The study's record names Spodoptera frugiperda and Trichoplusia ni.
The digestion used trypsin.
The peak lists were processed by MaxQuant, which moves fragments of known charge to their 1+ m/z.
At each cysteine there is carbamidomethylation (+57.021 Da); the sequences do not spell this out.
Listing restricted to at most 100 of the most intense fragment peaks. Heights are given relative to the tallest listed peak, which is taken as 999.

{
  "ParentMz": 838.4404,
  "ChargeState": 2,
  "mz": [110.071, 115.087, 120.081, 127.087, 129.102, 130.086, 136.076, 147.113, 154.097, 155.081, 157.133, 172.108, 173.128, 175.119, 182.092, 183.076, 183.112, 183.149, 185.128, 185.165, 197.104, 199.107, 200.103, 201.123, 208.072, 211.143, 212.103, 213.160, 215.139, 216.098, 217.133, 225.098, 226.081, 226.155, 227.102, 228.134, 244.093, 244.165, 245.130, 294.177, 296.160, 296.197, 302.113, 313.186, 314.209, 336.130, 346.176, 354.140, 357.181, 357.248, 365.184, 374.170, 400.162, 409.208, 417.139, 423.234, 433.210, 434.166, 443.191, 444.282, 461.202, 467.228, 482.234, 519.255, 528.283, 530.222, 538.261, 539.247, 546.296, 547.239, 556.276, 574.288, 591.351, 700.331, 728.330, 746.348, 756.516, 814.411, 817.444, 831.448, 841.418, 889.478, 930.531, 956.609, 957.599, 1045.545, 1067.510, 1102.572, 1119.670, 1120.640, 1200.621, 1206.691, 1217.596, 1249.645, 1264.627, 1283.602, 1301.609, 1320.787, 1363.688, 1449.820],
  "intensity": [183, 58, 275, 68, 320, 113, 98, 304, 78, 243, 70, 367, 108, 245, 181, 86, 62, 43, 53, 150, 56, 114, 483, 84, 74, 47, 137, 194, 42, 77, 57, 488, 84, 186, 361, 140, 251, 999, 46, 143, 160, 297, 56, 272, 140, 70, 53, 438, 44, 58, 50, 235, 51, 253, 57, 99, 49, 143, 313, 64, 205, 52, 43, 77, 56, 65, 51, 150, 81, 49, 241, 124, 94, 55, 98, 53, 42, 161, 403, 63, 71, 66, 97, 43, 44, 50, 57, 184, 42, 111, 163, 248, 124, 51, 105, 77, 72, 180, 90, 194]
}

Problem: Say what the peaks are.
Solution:
ion	m/z
y1	147.113
y2	244.165
y3	357.248
y4	444.282
y5	591.351
y7	817.444
y8	930.531
y10	1249.645
y11	1363.688
b2	200.103
b3	313.186
b5	556.276
b6	746.348
y1-H2O	129.102
y1-NH3	130.086
y2-H2O	226.155
b2-H2O	182.092
b2-NH3	183.076
b3-NH3	296.160
b5-H2O	538.261
b5-NH3	539.247
b6-H2O	728.330
b7-H2O	841.418
b9-H2O	1067.510
b11-H2O	1301.609
a2	172.108
int(PEF)	374.170
int(EW[Trp->Kynurenin]L)	433.210
int(NEW[Trp->Kynurenin])	434.166
int(PEFS)	461.202
int(PEFSI)	574.288
imm. F	120.081

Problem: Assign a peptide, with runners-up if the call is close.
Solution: QAINEW[Trp->Kynurenin]LPEFSIPK
Chance of being right: 0.90

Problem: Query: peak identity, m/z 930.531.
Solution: The ion y8 gives the peak at m/z 930.531; it corresponds to the last 8 residues (LPEFSIPK), charge 1+.